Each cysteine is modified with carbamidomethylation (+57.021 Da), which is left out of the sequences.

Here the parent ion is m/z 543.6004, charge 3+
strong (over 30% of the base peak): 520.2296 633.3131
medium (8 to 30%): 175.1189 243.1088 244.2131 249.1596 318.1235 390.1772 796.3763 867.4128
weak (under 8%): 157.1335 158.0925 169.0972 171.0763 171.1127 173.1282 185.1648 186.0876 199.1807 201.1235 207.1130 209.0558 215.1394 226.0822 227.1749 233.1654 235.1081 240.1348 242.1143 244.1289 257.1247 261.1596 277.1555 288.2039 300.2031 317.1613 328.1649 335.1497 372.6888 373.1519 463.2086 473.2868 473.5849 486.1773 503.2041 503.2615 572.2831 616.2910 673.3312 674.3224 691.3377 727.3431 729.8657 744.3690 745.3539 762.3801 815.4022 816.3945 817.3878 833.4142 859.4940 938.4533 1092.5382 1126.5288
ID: NQFISTAAYLGQCR (0.99)
Formula: C70H109N21O22S | Share of listed intensity explained: 81% | Bonds covered: 11 of 13 | Order taken from the database: N1-Q2, S5-T6
Annotation: y4 520.2296, y5 633.3131, y6 796.3763, b2 243.1088, b3 390.1772, y1 175.1189, y7 867.4128, y2-NH3 318.1235, int YL-CO 249.1596, y3 463.2086, b8 833.4142, b4 503.2615, int AY-CO 207.1130, b6-H2O 673.3312, b2-NH3 226.0822, b7 762.3801, y2 335.1497, y8 938.4533, int AY 235.1081, y4-NH3 503.2041, y5^2 317.1613, b3-NH3 373.1519, int FI-CO 233.1654, b6 691.3377, int IS 201.1235, int GQ 186.0876, b10-NH3 1092.5382, y10 1126.5288, int LG 171.1127, int YL 277.1555, int FI 261.1596, y5-NH3 616.2910, b8-NH3 816.3945, b7-NH3 745.3539, y1-NH3 158.0925, b7-H2O 744.3690, b8-H2O 815.4022, int TAA 244.1289, b5-H2O 572.2831, int IS-CO 173.1282

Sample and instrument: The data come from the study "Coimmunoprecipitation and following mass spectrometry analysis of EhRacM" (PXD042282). Origin (species): Entamoeba histolytica HM-1:IMSS. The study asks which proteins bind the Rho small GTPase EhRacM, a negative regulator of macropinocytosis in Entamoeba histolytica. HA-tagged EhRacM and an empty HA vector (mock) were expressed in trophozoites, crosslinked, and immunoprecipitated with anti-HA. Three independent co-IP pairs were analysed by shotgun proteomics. Sample details: strain: HM-1:IMSS; material: trophozoites; genotype: HA-EhRacM overexpression; treatment: DSP crosslinking; medium: BIS medium; extract: anti-HA co-immunoprecipitation eluate. Protease used: trypsin. Spectrometer: Orbitrap Fusion Lumos.